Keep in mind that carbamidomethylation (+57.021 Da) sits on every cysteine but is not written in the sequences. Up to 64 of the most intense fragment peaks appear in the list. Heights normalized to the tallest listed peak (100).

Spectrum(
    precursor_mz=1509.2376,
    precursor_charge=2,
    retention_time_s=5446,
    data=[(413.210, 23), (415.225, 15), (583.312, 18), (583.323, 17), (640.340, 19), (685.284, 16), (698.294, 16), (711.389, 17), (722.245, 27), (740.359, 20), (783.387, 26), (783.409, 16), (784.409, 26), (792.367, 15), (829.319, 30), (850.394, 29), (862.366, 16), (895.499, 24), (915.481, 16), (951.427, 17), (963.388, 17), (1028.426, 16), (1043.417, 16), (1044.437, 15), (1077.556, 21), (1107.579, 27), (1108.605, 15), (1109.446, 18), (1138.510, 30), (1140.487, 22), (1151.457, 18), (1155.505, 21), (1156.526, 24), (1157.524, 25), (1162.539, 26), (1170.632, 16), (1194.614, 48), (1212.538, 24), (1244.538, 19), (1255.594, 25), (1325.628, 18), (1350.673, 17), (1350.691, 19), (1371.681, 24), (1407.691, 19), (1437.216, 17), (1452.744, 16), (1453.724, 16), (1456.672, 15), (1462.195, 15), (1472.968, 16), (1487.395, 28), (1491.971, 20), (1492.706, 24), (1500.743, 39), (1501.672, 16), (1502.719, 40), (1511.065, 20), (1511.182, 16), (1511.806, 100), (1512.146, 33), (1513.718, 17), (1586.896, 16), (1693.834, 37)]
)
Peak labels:
y3: 413.210
y5: 583.323
y6: 711.389
y8: 895.499
y10: 1107.579
y11: 1194.614
b7: 829.319
b10: 1155.505
b12: 1325.628
b25++: 1371.681
precursor-NH3++: 1500.743
Interpretation: GFDFNTM[Oxidation]NVLVALEQQSPDIAQAVHEK
Certainty: probable, 90%
Modified residues: oxidation on M7; Chemical formula: C132H205N35O44S; Calculated monoisotopic mass: 3016.4600 Da; Mass error: +0.2 ppm; Explained intensity: 20%; Stretches of unproven order: G1-M7, N8-L10, V11-A12, L13-Q16, P18-D19, I20-A21, A23-V24, E26-K27

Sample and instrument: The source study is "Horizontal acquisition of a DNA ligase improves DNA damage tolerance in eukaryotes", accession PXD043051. Species of origin: Adineta vaga. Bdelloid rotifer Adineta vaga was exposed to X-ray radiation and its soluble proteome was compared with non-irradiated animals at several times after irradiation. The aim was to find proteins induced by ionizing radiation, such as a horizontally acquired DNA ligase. Sample conditions: material: whole animal soluble protein extract. Digestion enzyme: trypsin. Acquired on timsTOF Pro.